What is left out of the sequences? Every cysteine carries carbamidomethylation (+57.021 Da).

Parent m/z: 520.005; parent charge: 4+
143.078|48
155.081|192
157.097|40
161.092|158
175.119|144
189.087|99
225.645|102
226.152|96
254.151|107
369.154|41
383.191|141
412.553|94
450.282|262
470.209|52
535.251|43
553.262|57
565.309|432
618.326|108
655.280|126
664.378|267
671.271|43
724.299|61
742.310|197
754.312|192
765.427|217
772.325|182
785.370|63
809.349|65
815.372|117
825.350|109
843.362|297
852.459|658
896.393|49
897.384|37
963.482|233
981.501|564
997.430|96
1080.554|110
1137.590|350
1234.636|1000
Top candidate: TSGSHSGTGAPGVESTVDFKR
Certainty: very strong
Modifications: none | Calculated mass: 2075.9872 Da | Matched intensity: 81% | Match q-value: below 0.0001 | Species: Sordaria macrospora | Neutral mass: 2075.991 Da
Fragment assignments: {"155.081": "internal PG", "157.097": "internal GV", "161.092": "a(2)", "175.119": "y(1)", "189.087": "b(2)", "225.645": "y(3)²⁺", "254.151": "internal PGV", "369.154": "internal SGSH", "383.191": "internal PGVE", "450.282": "y(3)", "565.309": "y(4)", "664.378": "y(5)", "754.312": "b(9)-H2O", "765.427": "y(6)", "772.325": "b(9)", "825.350": "b(10)-H2O", "843.362": "b(10)", "852.459": "y(7)", "963.482": "y(8)-H2O", "981.501": "y(8)", "997.430": "b(12)", "1137.590": "y(10)", "1234.636": "y(11)"}

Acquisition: The sample comes from Sordaria macrospora. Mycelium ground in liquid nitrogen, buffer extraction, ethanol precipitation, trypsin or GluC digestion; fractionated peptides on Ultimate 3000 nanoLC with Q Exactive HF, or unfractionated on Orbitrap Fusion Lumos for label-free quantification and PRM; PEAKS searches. The protease used was trypsin.